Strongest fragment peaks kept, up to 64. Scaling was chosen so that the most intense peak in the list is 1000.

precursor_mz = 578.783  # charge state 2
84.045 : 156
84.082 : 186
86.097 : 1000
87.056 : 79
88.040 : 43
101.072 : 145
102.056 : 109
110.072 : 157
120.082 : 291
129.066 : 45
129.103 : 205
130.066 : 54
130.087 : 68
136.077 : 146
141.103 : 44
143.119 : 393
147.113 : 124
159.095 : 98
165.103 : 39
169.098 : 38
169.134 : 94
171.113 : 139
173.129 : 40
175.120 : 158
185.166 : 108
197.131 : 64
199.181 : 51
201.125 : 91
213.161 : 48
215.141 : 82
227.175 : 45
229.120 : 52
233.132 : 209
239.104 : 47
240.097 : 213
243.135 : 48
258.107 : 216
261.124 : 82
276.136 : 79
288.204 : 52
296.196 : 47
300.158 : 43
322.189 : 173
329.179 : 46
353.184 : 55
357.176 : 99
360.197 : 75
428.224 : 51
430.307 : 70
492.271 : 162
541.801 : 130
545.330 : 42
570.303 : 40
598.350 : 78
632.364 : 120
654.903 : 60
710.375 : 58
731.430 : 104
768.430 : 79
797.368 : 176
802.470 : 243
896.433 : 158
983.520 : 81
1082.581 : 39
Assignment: M[+15.9949]LVSC[+57.0215]IDFR
Certainty: 98%
Modified residues: oxidation on M1 and carbamidomethylation on C5; Explained intensity: 32%; Bond coverage: 4 of 8; Protein's organism: Homo sapiens; Neutral mass: 1155.551 Da
Labelled peaks:
imm L/I	86.097
imm D	88.040
imm F	120.082
y1	175.120
b2-CH4SO	197.131
a2	233.132
b3-CH4SO	296.196
y2	322.189
b3	360.197
y6	797.368
y7	896.433

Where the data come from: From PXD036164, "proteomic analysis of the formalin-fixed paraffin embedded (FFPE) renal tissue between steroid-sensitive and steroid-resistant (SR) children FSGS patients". Biological source: Homo sapiens. The sample: material: kidney biopsy, formalin-fixed paraffin-embedded; clinical group: focal segmental glomerulosclerosis (children). The protease used was trypsin. The measurements used Q Exactive HF as the mass spectrometer and HCD for fragmentation.